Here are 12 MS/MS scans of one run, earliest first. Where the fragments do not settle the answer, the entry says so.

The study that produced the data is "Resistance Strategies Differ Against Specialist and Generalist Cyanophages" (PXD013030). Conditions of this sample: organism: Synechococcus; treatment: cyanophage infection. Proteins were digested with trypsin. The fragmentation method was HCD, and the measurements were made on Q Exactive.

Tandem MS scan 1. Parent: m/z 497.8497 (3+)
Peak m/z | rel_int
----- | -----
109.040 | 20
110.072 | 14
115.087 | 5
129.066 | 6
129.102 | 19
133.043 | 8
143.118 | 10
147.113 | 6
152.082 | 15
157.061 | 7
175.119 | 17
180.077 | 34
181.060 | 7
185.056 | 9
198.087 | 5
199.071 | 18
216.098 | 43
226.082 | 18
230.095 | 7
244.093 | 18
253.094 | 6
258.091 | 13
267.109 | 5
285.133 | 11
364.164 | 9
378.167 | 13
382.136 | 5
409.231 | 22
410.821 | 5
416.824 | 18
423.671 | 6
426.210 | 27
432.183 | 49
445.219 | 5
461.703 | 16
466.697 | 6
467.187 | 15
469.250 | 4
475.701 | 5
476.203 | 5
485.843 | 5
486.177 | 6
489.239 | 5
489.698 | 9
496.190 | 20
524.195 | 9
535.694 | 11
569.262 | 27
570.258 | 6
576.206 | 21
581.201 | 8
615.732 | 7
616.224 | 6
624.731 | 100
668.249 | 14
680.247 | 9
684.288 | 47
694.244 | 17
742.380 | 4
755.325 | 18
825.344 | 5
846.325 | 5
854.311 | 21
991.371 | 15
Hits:
  NEPC(cam)HGEGSC(cam)GC(cam)K (0.99)
Calculated mass: 1490.5337 Da; Bonds covered: 8 of 12; Residues the ladder does not order: N1-E2, G6-E7, G8-S9, G11-C12
Labelled peaks:
mz,ion
147.113,y1
364.164,y3
524.195,y4
668.249,y6
854.311,y8
991.371,y9
496.190,y9²⁺
576.206,y10²⁺
624.731,y11²⁺
416.824,y11³⁺
244.093,b2
129.102,y1-H2O
615.732,y11-H2O²⁺
616.224,y11-NH3²⁺
680.247,y12-H2O²⁺
226.082,b2-H2O
216.098,a2
110.072,immonium H
133.043,immonium C(cam)

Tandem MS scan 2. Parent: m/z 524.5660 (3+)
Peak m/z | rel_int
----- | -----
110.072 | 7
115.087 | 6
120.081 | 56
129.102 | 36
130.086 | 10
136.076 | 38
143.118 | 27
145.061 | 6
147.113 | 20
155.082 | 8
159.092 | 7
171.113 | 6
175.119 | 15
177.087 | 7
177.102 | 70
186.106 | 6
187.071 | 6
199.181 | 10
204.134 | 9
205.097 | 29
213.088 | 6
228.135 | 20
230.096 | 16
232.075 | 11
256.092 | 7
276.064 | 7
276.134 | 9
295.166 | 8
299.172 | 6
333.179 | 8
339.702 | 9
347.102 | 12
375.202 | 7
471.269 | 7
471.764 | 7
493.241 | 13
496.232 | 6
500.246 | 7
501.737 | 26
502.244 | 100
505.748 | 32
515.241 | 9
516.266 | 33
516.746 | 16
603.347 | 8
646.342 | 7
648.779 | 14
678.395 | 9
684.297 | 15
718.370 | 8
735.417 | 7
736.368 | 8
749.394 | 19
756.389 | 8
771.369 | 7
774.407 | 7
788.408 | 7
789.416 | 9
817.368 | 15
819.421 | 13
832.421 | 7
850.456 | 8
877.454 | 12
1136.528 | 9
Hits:
  GFAC(cam)DW(ox)TDAAKGEK (0.75)
Labelled peaks:
mz,ion
147.113,y1
333.179,y3
603.347,y6
718.370,y7
819.421,y8
1136.528,y10
684.297,y12²⁺
205.097,b2
276.134,b3
648.779,b12²⁺
129.102,y1-H2O
130.086,y1-NH3
502.244,y9-H2O²⁺
177.102,a2
347.102,int AC(cam)D
120.081,immonium F
159.092,immonium W

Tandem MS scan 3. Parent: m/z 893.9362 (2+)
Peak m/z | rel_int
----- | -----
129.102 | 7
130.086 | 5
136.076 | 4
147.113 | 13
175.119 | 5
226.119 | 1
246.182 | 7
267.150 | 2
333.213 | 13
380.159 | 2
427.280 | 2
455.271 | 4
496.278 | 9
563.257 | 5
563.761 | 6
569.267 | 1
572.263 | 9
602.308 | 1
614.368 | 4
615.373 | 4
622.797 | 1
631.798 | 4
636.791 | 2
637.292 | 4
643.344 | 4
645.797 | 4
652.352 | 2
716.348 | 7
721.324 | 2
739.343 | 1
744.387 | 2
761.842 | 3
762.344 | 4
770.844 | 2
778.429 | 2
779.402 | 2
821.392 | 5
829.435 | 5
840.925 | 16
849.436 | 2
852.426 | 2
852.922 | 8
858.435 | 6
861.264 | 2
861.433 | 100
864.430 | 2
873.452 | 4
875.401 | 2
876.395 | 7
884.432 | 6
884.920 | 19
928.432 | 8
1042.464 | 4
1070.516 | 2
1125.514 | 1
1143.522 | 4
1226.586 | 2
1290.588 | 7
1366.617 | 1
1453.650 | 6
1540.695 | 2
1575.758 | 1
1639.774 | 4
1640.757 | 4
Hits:
  RQAVM(ox)NPDNTFYSVK at M+1 (0.99)
Calculated mass: 1784.8516 Da; Bonds covered: 10 of 14; Residues the ladder does not order: R1-V4, P7-D8
Labelled peaks:
mz,ion
147.113,y1
246.182,y2
333.213,y3
496.278,y4
643.344,y5
744.387,y6
858.435,y7
1070.516,y9
455.271,b4
602.308,b5
716.348,b6
928.432,b8
1042.464,b9
1143.522,b10
572.263,b10²⁺
1290.588,b11
645.797,b11²⁺
1453.650,b12
1540.695,b13
770.844,b13²⁺
129.102,y1-H2O
130.086,y1-NH3
652.352,b6-CH4SO
864.430,b8-CH4SO
1125.514,b10-H2O
563.257,b10-H2O²⁺
1226.586,b11-CH4SO
636.791,b11-H2O²⁺
637.292,b11-NH3²⁺
761.842,b13-H2O²⁺
1575.758,b14-CH4SO
427.280,a4
861.433,parent-CH4SO²⁺
884.432,parent-H2O²⁺
884.920,parent-NH3²⁺
136.076,immonium Y
563.761,b10-H2O²⁺ M+1
762.344,b13-H2O²⁺ M+1

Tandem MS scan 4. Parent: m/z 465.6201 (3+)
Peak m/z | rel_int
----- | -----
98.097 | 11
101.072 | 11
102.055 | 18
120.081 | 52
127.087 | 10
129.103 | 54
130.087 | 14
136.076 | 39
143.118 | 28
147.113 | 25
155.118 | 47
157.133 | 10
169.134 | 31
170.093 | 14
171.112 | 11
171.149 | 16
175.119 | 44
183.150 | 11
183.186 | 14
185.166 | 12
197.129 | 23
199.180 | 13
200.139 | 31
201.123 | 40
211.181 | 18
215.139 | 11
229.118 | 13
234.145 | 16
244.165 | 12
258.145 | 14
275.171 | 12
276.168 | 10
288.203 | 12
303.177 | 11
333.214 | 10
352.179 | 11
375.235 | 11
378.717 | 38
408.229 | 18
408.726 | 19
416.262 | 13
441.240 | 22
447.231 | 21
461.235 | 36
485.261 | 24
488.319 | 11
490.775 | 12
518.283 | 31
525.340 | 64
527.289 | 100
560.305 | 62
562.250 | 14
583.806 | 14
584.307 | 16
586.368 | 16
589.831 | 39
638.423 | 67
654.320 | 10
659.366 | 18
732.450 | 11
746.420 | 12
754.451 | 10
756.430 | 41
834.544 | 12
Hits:
  KPISVLPVVGEQK at M+1 (0.99)
Calculated mass: 1392.8341 Da; Bonds covered: 7 of 12; Residues the ladder does not order: K1-V5, G10-E11
Labelled peaks:
mz,ion
147.113,y1
275.171,y2
461.235,y4
560.305,y5
659.366,y6
756.430,y7
378.717,y7²⁺
525.340,b5
638.423,b6
834.544,b8
129.103,y1-H2O
130.087,y1-NH3
258.145,y2-NH3
101.072,immonium Q
102.055,immonium E

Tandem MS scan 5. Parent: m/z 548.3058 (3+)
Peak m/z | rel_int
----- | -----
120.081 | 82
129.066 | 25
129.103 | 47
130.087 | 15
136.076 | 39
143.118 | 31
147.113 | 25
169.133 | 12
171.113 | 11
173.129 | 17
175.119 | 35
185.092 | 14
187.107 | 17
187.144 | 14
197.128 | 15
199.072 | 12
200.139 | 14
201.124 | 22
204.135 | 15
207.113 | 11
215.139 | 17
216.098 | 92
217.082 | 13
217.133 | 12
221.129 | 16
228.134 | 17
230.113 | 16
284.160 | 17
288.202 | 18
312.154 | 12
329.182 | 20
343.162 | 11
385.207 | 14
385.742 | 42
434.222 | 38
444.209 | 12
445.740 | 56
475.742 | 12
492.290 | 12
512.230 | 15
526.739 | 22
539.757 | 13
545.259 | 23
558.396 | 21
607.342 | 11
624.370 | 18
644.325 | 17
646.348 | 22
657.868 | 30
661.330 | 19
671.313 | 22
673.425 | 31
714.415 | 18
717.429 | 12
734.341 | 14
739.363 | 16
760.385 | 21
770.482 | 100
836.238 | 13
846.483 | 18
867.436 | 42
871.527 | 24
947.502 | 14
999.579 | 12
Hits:
  TNITDVQTPN(deam)GLLKK (0.99)
Calculated mass: 1641.8938 Da; Bonds covered: 10 of 14; Residues the ladder does not order: T1-N2, G11-K14
Labelled peaks:
mz,ion
147.113,y1
558.396,y5
673.425,y6
770.482,y7
385.742,y7²⁺
871.527,y8
999.579,y9
607.342,y11²⁺
657.868,y12²⁺
714.415,y13²⁺
216.098,b2
329.182,b3
545.259,b5
644.325,b6
129.103,y1-H2O
130.087,y1-NH3
199.072,b2-NH3
312.154,b3-NH3
343.162,int DVQ
444.209,int NITD
624.370,int PN(deam)GLLK

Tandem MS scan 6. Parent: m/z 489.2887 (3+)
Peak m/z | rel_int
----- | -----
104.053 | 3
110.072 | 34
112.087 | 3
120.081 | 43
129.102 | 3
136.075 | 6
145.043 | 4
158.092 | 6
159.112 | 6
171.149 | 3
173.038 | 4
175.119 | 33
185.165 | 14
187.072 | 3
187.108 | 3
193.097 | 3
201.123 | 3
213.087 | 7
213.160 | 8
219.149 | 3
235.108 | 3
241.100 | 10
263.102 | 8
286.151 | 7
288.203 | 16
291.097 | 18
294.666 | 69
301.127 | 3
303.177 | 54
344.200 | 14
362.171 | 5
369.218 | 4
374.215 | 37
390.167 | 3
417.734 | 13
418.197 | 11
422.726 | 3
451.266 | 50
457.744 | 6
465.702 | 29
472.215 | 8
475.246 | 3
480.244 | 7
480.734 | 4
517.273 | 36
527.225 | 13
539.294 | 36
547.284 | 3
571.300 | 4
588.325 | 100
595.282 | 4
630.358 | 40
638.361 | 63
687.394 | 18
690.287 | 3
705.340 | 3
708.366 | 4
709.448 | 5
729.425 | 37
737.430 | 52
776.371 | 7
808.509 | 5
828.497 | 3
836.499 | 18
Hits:
  (cam)-RLPDVVVLVDQR (0.60)
  RLPD(cam)VVVLVDQR (0.10)
Too few site-determining ions to place the modification firmly.
Labelled peaks for the leading candidate:
mz,ion
175.119,y1
303.177,y2
517.273,y4
630.358,y5
729.425,y6
828.497,y7
539.294,b4
638.361,b5
737.430,b6
369.218,b6²⁺
836.499,b7
158.092,y1-NH3
286.151,y2-NH3
808.509,a7
112.087,immonium R-NH3

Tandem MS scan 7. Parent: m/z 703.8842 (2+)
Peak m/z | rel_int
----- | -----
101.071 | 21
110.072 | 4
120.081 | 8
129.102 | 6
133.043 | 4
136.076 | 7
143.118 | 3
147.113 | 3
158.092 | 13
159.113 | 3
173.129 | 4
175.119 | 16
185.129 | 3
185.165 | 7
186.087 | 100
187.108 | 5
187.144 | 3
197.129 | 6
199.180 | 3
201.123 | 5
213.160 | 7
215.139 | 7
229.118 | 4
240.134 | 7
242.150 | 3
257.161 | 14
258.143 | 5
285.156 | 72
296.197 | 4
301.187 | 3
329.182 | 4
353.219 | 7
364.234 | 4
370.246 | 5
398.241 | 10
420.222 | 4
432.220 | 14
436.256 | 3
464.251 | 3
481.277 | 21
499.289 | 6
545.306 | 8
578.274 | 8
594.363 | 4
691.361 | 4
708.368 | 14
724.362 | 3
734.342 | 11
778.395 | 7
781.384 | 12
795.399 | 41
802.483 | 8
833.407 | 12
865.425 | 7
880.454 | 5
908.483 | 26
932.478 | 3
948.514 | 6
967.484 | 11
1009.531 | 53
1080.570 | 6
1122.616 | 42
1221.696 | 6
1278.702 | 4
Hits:
  (cam)-AGVITLSYLGAER (0.90)
Calculated mass: 1405.7565 Da; Bonds covered: 10 of 12; Residues the ladder does not order: G10-E12
Labelled peaks:
mz,ion
175.119,y1
432.220,y4
545.306,y5
708.368,y6
795.399,y7
908.483,y8
1009.531,y9
1122.616,y10
1278.702,y12
186.087,b2
285.156,b3
398.241,b4
499.289,b5
481.277,b5-H2O
594.363,b6-H2O
101.071,a1
158.092,a2
257.161,a3
370.246,a4
173.129,int LS-CO
185.165,int VI-CO
187.144,int IT-CO
197.129,int IT-H2O
201.123,int LS
213.160,int VI
215.139,int IT
242.150,int LGA
136.076,immonium Y

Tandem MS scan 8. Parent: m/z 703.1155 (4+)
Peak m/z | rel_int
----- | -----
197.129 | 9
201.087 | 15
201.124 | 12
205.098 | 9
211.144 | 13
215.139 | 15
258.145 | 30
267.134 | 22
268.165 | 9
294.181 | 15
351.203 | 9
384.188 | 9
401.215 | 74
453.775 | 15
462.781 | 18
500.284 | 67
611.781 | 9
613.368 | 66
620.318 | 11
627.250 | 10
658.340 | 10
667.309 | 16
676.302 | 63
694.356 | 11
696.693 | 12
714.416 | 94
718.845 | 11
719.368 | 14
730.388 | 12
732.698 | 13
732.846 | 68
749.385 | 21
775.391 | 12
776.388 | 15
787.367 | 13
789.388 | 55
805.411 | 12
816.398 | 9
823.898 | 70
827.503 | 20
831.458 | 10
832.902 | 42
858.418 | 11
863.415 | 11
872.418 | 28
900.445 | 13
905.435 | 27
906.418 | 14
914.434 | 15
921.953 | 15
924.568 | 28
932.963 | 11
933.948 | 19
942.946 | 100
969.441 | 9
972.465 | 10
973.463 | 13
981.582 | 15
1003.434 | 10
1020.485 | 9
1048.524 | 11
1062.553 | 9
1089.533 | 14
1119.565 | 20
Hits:
  SDRAPVGSSNHNEILSYGPLTLVPER at M+1 (0.90)
Calculated mass: 2807.4202 Da; Bonds covered: 12 of 25; Residues the ladder does not order: S1-N12, P24-R26
Labelled peaks:
mz,ion
401.215,y3
500.284,y4
613.368,y5
714.416,y6
827.503,y7
462.781,y8²⁺
981.582,y9
611.781,b12²⁺
676.302,b13²⁺
732.846,b14²⁺
789.388,b15²⁺
832.902,b16²⁺
914.434,b17²⁺
942.946,b18²⁺
732.698,b21³⁺
384.188,y3-NH3
453.775,y8-H2O²⁺
823.898,b16-H2O²⁺
905.435,b17-H2O²⁺
933.948,b18-H2O²⁺
1089.533,b21-H2O²⁺
197.129,int PV
201.124,int LS
211.144,int PL
215.139,int LT
268.165,int APV

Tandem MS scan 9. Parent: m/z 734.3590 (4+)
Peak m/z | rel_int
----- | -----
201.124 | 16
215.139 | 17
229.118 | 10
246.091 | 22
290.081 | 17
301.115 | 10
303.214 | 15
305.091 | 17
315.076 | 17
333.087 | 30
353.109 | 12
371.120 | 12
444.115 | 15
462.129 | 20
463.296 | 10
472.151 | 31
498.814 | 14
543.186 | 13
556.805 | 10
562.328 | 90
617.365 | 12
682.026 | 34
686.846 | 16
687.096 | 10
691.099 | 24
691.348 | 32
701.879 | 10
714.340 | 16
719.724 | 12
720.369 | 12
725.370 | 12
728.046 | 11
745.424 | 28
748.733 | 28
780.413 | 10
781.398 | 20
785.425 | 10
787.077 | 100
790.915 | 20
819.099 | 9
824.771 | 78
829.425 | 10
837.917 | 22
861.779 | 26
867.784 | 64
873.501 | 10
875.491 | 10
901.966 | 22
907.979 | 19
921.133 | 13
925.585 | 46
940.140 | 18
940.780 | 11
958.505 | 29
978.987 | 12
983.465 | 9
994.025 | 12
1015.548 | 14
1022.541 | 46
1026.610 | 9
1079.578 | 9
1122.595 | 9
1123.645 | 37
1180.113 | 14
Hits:
  N(deam)GC(cam)EIDSIGAIKDNLSDEQKQELLSR at M+1 (0.90)
Calculated mass: 2932.4084 Da; Bonds covered: 15 of 25; Residues the ladder does not order: N14-K20, E22-R26
Labelled peaks:
mz,ion
617.365,y5
745.424,y6
780.413,y13²⁺
837.917,y14²⁺
901.966,y15²⁺
958.505,y16²⁺
994.025,y17²⁺
1022.541,y18²⁺
682.026,y18³⁺
719.724,y19³⁺
1122.595,y20²⁺
748.733,y20³⁺
1180.113,y21²⁺
787.077,y21³⁺
824.771,y22³⁺
867.784,y23³⁺
921.133,y24³⁺
691.099,y24⁴⁺
940.140,y25³⁺
333.087,b3
462.129,b4
556.805,y9-H2O²⁺
315.076,b3-H2O
444.115,b4-H2O
305.091,a3
201.124,int SI
229.118,int ID
290.081,int C(cam)E
691.348,y24⁴⁺ M+1

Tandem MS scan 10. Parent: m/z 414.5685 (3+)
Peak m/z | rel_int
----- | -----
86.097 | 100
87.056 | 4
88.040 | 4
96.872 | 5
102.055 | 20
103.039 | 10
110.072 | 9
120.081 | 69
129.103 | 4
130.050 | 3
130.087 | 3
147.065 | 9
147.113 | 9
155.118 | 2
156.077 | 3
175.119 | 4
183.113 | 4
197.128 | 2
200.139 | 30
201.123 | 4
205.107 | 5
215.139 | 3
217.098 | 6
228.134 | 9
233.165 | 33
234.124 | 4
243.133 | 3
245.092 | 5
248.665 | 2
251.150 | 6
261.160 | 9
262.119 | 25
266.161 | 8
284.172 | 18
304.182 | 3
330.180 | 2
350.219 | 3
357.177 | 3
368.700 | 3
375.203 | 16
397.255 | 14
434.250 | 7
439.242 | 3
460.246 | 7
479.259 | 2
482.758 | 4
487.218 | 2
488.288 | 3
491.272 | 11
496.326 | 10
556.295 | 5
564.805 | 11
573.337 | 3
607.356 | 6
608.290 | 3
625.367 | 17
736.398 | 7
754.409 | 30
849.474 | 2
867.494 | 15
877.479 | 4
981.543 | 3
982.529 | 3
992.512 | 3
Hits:
  LFNLEEVLHK (0.99)
Calculated mass: 1240.6816 Da; Bonds covered: 9 of 9; Residues the ladder does not order: none
Labelled peaks:
mz,ion
147.113,y1
284.172,y2
397.255,y3
496.326,y4
248.665,y4²⁺
625.367,y5
754.409,y6
867.494,y7
434.250,y7²⁺
981.543,y8
491.272,y8²⁺
564.805,y9²⁺
261.160,b2
375.203,b3
488.288,b4
129.103,y1-H2O
130.087,y1-NH3
266.161,y2-H2O
607.356,y5-H2O
304.182,y5-H2O²⁺
736.398,y6-H2O
368.700,y6-H2O²⁺
482.758,y8-NH3²⁺
556.295,y9-NH3²⁺
233.165,a2
200.139,int NL-CO
215.139,int LE-CO
228.134,int NL
234.124,int FN-CO
243.133,int LE
251.150,int LH
262.119,int FN
350.219,int VLH
357.177,int NLE
479.259,int EVLH
86.097,immonium L/I
87.056,immonium N
102.055,immonium E
110.072,immonium H
120.081,immonium F

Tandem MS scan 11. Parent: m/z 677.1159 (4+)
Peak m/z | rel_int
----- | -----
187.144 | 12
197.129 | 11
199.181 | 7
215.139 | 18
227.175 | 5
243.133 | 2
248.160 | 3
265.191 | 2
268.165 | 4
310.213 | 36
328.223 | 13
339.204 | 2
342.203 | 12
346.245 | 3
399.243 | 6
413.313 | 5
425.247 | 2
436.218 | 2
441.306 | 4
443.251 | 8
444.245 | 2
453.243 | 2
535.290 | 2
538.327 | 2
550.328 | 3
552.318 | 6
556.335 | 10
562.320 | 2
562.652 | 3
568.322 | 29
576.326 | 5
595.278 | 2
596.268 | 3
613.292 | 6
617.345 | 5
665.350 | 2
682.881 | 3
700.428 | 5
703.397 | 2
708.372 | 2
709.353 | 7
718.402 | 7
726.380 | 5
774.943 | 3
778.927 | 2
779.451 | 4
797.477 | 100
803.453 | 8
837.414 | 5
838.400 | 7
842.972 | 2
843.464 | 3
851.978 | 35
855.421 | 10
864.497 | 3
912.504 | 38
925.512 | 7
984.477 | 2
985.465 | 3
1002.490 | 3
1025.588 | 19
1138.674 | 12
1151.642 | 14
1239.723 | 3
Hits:
  QLAEGNLEFPGLANVPTHLELDKAK at M+1 (0.90)
Calculated mass: 2703.4232 Da; Bonds covered: 11 of 24; Residues the ladder does not order: Q1-N6, N14-V15, P16-L19, E20-D22, K23-K25
Labelled peaks:
mz,ion
346.245,y3
703.397,y6
1151.642,y10
576.326,y10²⁺
682.881,y12²⁺
718.402,y13²⁺
774.943,y14²⁺
803.453,y15²⁺
851.978,y16²⁺
568.322,y16³⁺
925.512,y17²⁺
617.345,y17³⁺
613.292,b6
726.380,b7
855.421,b8
1002.490,b9
444.245,y4-NH3
842.972,y16-H2O²⁺
843.464,y16-NH3²⁺
595.278,b6-H2O
596.268,b6-NH3
708.372,b7-H2O
709.353,b7-NH3
837.414,b8-H2O
838.400,b8-NH3
984.477,b9-H2O
985.465,b9-NH3
268.165,int PGL
339.204,int PGLA
453.243,int PGLAN
552.318,int PGLANV

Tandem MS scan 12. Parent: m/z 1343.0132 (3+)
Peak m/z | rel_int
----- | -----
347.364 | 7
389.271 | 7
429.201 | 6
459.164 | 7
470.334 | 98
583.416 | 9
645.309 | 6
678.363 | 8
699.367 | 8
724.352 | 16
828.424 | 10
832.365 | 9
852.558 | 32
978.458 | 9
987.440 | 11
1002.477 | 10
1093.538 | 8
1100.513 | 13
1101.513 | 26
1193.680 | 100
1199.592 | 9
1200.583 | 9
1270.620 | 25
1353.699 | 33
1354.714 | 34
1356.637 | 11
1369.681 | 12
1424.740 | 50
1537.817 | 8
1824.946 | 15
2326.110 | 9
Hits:
  VEIDEASAGDLVAVAGFDDVNIGETIAC(cam)PDEPTALPLIK at M+2 (0.85)
Calculated mass: 4023.9875 Da; Bonds covered: 13 of 38; Residues the ladder does not order: V1-D10, A15-I22, G23-T25, P29-E31, P32-A34, P36-K39
Labelled peaks:
mz,ion
470.334,y4
583.416,y5
852.558,y8
1193.680,y11
1353.699,y12
1424.740,y13
1537.817,y14
1824.946,y17
987.440,b10
1100.513,b11
1199.592,b12
1270.620,b13
1369.681,b14
429.201,int IDEA
1101.513,b11 M+1
1354.714,y12 M+1